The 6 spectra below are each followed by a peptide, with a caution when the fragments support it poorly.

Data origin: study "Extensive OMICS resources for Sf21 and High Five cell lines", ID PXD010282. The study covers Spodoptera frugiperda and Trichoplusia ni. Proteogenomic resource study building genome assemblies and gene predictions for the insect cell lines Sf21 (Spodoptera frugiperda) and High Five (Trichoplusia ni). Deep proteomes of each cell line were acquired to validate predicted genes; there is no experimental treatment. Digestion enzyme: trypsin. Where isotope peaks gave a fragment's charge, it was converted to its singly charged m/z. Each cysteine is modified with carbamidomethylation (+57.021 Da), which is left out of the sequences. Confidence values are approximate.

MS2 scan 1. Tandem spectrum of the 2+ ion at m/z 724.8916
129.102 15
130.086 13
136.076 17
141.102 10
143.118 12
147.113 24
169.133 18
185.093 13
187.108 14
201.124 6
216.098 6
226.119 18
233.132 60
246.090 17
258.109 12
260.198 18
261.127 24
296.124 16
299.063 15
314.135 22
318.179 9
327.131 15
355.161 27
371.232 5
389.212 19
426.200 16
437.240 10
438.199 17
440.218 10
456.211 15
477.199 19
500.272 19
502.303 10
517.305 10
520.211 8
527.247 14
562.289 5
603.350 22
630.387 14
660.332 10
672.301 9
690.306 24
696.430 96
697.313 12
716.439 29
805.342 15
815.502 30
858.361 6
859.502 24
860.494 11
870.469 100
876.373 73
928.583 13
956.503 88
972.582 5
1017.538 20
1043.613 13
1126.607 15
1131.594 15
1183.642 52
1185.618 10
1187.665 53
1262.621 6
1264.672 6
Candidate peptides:
1. M(+15.99)LGSDIVLTIAGNK picked at isotope +1 | highly likely, 90%
Theoretical neutral mass: 1446.7752 Da
Intensity explained: 27%
Measured neutral mass: 1447.769 Da (M+1 peak)
Fragment ions:
129.102 15 y1-18
130.086 13 y1-17
136.076 17 ?
141.102 10 ?
143.118 12 ?
147.113 24 y1
169.133 18 ?
185.093 13 ?
187.108 14 ?
201.124 6 ?
216.098 6 ?
226.119 18 ?
233.132 60 a2
246.090 17 ?
258.109 12 ?
260.198 18 ?
261.127 24 b2
296.124 16 ?
299.063 15 ?
314.135 22 ?
318.179 9 y3
327.131 15 ?
355.161 27 ?
371.232 5 ?
389.212 19 y4
426.200 16 ?
437.240 10 ?
438.199 17 ?
440.218 10 ?
456.211 15 b5-64
477.199 19 ?
500.272 19 ?
502.303 10 y5
517.305 10 ?
520.211 8 b5
527.247 14 ?
562.289 5 ?
603.350 22 y6
630.387 14 ?
660.332 10 ?
672.301 9 ?
690.306 24 ?
696.430 96 ?
697.313 12 ?
716.439 29 y7
805.342 15 ?
815.502 30 y8
858.361 6 ?
859.502 24 ?
860.494 11 ?
870.469 100 ?
876.373 73 ?
928.583 13 y9
956.503 88 ?
972.582 5 ?
1017.538 20 ?
1043.613 13 y10
1126.607 15 ?
1131.594 15 ?
1183.642 52 ?
1185.618 10 ?
1187.665 53 y12
1262.621 6 ?
1264.672 6 ?

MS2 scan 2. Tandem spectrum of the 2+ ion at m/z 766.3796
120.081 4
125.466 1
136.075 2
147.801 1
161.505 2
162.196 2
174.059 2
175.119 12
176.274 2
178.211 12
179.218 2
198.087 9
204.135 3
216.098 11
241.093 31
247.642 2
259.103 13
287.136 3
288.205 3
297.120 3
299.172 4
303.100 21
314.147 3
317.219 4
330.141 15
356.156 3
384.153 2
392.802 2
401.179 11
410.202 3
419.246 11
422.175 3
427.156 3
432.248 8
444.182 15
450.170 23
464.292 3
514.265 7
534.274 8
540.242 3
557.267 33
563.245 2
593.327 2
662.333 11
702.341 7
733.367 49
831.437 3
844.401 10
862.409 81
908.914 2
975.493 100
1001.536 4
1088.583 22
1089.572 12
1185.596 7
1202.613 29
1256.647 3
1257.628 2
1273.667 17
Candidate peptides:
1. (+43.01)-SQANLLEAQDMIR | highly likely, 90%
Theoretical neutral mass: 1530.7460 Da
Precursor mass error: -0.9 ppm
Intensity explained: 72%
Measured neutral mass: 1530.745 Da
Fragment ions:
120.081 4 ?
125.466 1 ?
136.075 2 ?
147.801 1 ?
161.505 2 ?
162.196 2 ?
174.059 2 ?
175.119 12 y1
176.274 2 ?
178.211 12 ?
179.218 2 ?
198.087 9 ?
204.135 3 ?
216.098 11 ?
241.093 31 b2-18
247.642 2 ?
259.103 13 b2
287.136 3 ?
288.205 3 y2
297.120 3 ?
299.172 4 int. ANL
303.100 21 ?
314.147 3 int. QAN
317.219 4 ?
330.141 15 b3
356.156 3 ?
384.153 2 ?
392.802 2 ?
401.179 11 ?
410.202 3 ?
419.246 11 y3
422.175 3 ?
427.156 3 b4-17
432.248 8 ?
444.182 15 b4
450.170 23 ?
464.292 3 ?
514.265 7 ?
534.274 8 y4
540.242 3 b5-17
557.267 33 b5
563.245 2 ?
593.327 2 ?
662.333 11 y5
702.341 7 ?
733.367 49 y6
831.437 3 ?
844.401 10 y7-18
862.409 81 y7
908.914 2 ?
975.493 100 y8
1001.536 4 ?
1088.583 22 y9
1089.572 12 ?
1185.596 7 y10-17
1202.613 29 y10
1256.647 3 y11-17
1257.628 2 ?
1273.667 17 y11

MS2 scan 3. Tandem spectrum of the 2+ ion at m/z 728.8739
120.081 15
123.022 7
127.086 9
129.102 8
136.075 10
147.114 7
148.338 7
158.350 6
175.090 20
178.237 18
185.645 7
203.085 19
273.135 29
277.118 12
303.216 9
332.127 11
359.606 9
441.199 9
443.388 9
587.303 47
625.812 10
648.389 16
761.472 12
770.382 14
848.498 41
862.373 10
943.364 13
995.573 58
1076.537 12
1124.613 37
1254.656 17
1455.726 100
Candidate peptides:
1. AMEEFSIMTLRK picked at isotope +1 | almost certain, 99%
Theoretical neutral mass: 1454.7262 Da
Intensity explained: 44%
From protein: NFX1-type zinc finger-containing protein 1-like (LOC113498514, A0A7E5W1E6)
Measured neutral mass: 1455.733 Da (M+1 peak)
Fragment ions:
120.081 15 immonium F
123.022 7 ?
127.086 9 ?
129.102 8 y1-18
136.075 10 ?
147.114 7 y1
148.338 7 ?
158.350 6 ?
175.090 20 a2
178.237 18 ?
185.645 7 ?
203.085 19 b2
273.135 29 ?
277.118 12 int. EF
303.216 9 y2
332.127 11 b3
359.606 9 ?
441.199 9 ?
443.388 9 ?
587.303 47 ?
625.812 10 ?
648.389 16 y5
761.472 12 y6
770.382 14 ?
848.498 41 y7
862.373 10 ?
943.364 13 ?
995.573 58 y8
1076.537 12 ?
1124.613 37 y9
1254.656 17 ?
1455.726 100 ?

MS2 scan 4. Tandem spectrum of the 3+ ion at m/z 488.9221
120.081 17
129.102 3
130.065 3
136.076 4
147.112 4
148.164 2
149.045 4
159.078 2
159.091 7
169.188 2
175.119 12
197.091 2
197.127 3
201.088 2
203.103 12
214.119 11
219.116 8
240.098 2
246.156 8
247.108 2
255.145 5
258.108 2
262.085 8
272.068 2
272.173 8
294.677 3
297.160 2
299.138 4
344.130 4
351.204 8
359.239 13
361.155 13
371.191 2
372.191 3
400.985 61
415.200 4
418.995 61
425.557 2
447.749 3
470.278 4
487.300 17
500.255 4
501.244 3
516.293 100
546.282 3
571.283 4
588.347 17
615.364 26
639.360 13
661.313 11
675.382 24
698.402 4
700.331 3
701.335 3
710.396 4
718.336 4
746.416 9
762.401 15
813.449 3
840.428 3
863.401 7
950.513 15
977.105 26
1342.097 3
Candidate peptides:
1. QELFAEASTQLAR picked at isotope +1 | almost certain, 99%
Theoretical neutral mass: 1462.7416 Da
Intensity explained: 23%
From protein: EIF-2-alpha kinase activator GCN1 (LOC113504678, A0A7E5WRW0)
Measured neutral mass: 1463.744 Da (M+1 peak)
Fragment ions:
120.081 17 immonium F
129.102 3 ?
130.065 3 ?
136.076 4 ?
147.112 4 ?
148.164 2 ?
149.045 4 ?
159.078 2 ?
159.091 7 ?
169.188 2 ?
175.119 12 y1
197.091 2 ?
197.127 3 ?
201.088 2 ?
203.103 12 ?
214.119 11 ?
219.116 8 ?
240.098 2 b2-18
246.156 8 y2
247.108 2 ?
255.145 5 ?
258.108 2 b2
262.085 8 ?
272.068 2 ?
272.173 8 ?
294.677 3 y5(2+)
297.160 2 ?
299.138 4 ?
344.130 4 ?
351.204 8 ?
359.239 13 y3
361.155 13 ?
371.191 2 b3
372.191 3 ?
400.985 61 ?
415.200 4 ?
418.995 61 ?
425.557 2 ?
447.749 3 ?
470.278 4 y4-17
487.300 17 y4
500.255 4 b4-18
501.244 3 ?
516.293 100 ?
546.282 3 ?
571.283 4 b5-18
588.347 17 y5
615.364 26 ?
639.360 13 ?
661.313 11 ?
675.382 24 y6
698.402 4 ?
700.331 3 b6-18
701.335 3 b6-18 isotope
710.396 4 ?
718.336 4 b6
746.416 9 y7
762.401 15 ?
813.449 3 ?
840.428 3 ?
863.401 7 ?
950.513 15 ?
977.105 26 ?
1342.097 3 ?

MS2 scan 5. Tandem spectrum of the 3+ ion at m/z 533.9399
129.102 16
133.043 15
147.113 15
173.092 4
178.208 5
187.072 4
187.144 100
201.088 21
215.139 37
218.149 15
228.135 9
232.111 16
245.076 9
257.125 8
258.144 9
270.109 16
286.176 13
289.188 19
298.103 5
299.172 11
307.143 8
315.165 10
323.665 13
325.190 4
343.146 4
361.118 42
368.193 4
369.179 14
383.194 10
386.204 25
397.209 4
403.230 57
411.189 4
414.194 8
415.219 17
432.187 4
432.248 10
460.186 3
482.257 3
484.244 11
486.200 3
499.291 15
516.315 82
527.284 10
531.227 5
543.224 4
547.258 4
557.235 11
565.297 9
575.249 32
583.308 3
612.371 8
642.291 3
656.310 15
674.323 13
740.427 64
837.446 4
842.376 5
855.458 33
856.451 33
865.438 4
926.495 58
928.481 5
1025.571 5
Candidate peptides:
1. TIAECVADE(-18.01)LINAAK | about even, 50%
2. TIAECVAD(-18.01)ELINAAK | less likely, 35%
Localization is not certain.
Measured neutral mass: 1598.798 Da
Fragment ions (best match):
129.102 16 y1-18
133.043 15 immonium C(cam)
147.113 15 y1
173.092 4 int. AE-28
178.208 5 ?
187.072 4 int. AD
187.144 100 a2
201.088 21 int. AE
215.139 37 b2
218.149 15 y2
228.135 9 int. IN
232.111 16 ?
245.076 9 ?
257.125 8 int. NAA
258.144 9 ?
270.109 16 ?
286.176 13 b3
289.188 19 y3
298.103 5 int. ADE(-18.01)
299.172 11 int. INA
307.143 8 ?
315.165 10 ?
323.665 13 ?
325.190 4 ?
343.146 4 ?
361.118 42 int. AEC
368.193 4 ?
369.179 14 ?
383.194 10 ?
386.204 25 y4-17
397.209 4 b4-18
403.230 57 y4
411.189 4 int. ADE(-18.01)L
414.194 8 ?
415.219 17 b4
432.187 4 ?
432.248 10 ?
460.186 3 int. AECV
482.257 3 ?
484.244 11 ?
486.200 3 ?
499.291 15 y5-17
516.315 82 y5
527.284 10 ?
531.227 5 ?
543.224 4 ?
547.258 4 a5
557.235 11 b5-18
565.297 9 ?
575.249 32 b5
583.308 3 ?
612.371 8 y6-17
642.291 3 ?
656.310 15 b6-18
674.323 13 b6
740.427 64 y7
837.446 4 y8-18
842.376 5 b8-18
855.458 33 y8
856.451 33 ?
865.438 4 ?
926.495 58 y9
928.481 5 ?
1025.571 5 y10

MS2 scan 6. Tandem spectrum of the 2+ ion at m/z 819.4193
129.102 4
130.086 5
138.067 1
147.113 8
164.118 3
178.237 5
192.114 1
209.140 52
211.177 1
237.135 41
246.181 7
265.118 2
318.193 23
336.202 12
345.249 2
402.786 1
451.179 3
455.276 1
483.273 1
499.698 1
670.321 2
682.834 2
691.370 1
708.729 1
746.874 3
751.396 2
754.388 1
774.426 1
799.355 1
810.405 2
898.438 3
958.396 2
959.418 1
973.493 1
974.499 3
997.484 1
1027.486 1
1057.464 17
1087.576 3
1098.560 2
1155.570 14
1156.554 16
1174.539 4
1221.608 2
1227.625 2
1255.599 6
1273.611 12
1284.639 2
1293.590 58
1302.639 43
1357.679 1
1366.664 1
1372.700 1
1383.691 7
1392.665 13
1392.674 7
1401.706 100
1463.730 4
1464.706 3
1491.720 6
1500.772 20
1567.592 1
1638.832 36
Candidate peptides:
1. HVVFGTVVEGMDVVK plus a sodium ion in place of a proton (+21.982 Da), site not determined | highly likely, 90%
Measured neutral mass: 1636.824 Da
Fragment ions:
129.102 4 y1-18
130.086 5 y1-17
138.067 1 ?
147.113 8 y1
164.118 3 ?
178.237 5 ?
192.114 1 ?
209.140 52 a2
211.177 1 ?
237.135 41 b2
246.181 7 y2
265.118 2 ?
318.193 23 b3-18
336.202 12 b3
345.249 2 y3
402.786 1 ?
451.179 3 ?
455.276 1 a4
483.273 1 b4
499.698 1 ?
670.321 2 y6
682.834 2 ?
691.370 1 ?
708.729 1 ?
746.874 3 ?
751.396 2 ?
754.388 1 ?
774.426 1 ?
799.355 1 y7
810.405 2 prec-18(2+)
898.438 3 y8
958.396 2 ?
959.418 1 ?
973.493 1 ?
974.499 3 ?
997.484 1 ?
1027.486 1 ?
1057.464 17 ?
1087.576 3 ?
1098.560 2 y10
1155.570 14 y11
1156.554 16 ?
1174.539 4 ?
1221.608 2 ?
1227.625 2 ?
1255.599 6 ?
1273.611 12 ?
1284.639 2 y12-18
1293.590 58 b12
1302.639 43 y12
1357.679 1 ?
1366.664 1 ?
1372.700 1 ?
1383.691 7 y13-18
1392.665 13 b13
1392.674 7 ?
1401.706 100 y13
1463.730 4 a14
1464.706 3 ?
1491.720 6 b14
1500.772 20 y14
1567.592 1 ?
1638.832 36 ?